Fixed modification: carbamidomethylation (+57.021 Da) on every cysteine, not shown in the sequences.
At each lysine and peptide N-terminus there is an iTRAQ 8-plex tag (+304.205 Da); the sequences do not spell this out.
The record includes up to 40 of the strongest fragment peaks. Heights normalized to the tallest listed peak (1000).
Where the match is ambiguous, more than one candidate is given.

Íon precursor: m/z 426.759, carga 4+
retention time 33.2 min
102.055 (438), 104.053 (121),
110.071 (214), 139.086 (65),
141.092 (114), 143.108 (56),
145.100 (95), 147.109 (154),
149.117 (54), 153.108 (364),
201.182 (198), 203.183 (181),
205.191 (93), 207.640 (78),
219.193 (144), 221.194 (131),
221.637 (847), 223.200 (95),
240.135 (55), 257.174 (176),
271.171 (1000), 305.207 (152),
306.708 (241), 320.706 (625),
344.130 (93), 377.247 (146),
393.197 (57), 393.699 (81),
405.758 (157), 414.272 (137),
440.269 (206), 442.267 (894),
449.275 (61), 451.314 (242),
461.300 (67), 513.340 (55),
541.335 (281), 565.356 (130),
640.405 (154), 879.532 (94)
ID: HVVLGSIENK
Reliability: very high, 99%
PTMs: only the fixed ones | Calculated monoisotopic mass: 1703.0191 Da | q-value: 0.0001 | Organism: Capra hircus | Measured neutral mass: 1703.007 Da
Peaks accounted for:
102.055 (438) = immonium E, 104.053 (121) = ?,
110.071 (214) = immonium H, 139.086 (65) = ?,
141.092 (114) = ?, 143.108 (56) = ?,
145.100 (95) = ?, 147.109 (154) = ?,
149.117 (54) = ?, 153.108 (364) = ?,
201.182 (198) = ?, 203.183 (181) = ?,
205.191 (93) = ?, 207.640 (78) = ?,
219.193 (144) = ?, 221.194 (131) = ?,
221.637 (847) = b1^2+, 223.200 (95) = ?,
240.135 (55) = ?, 257.174 (176) = ?,
271.171 (1000) = b2^2+, 305.207 (152) = whole tag,
306.708 (241) = ?, 320.706 (625) = b3^2+,
344.130 (93) = ?, 377.247 (146) = b4^2+,
393.197 (57) = ?, 393.699 (81) = ?,
405.758 (157) = b5^2+, 414.272 (137) = a1,
440.269 (206) = b6-18^2+, 442.267 (894) = b1,
449.275 (61) = b6^2+, 451.314 (242) = y1,
461.300 (67) = ?, 513.340 (55) = a2,
541.335 (281) = b2, 565.356 (130) = y2,
640.405 (154) = b3, 879.532 (94) = b6-18

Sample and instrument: The biological source of the sample is Capra hircus. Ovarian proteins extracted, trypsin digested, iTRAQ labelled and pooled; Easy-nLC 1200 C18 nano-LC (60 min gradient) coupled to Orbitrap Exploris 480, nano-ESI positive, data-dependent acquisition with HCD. Experimental condition: strain: Anhui white goat; material: ovary; itraq mix: prepubertal and pubertal ovaries. Enzyme: trypsin.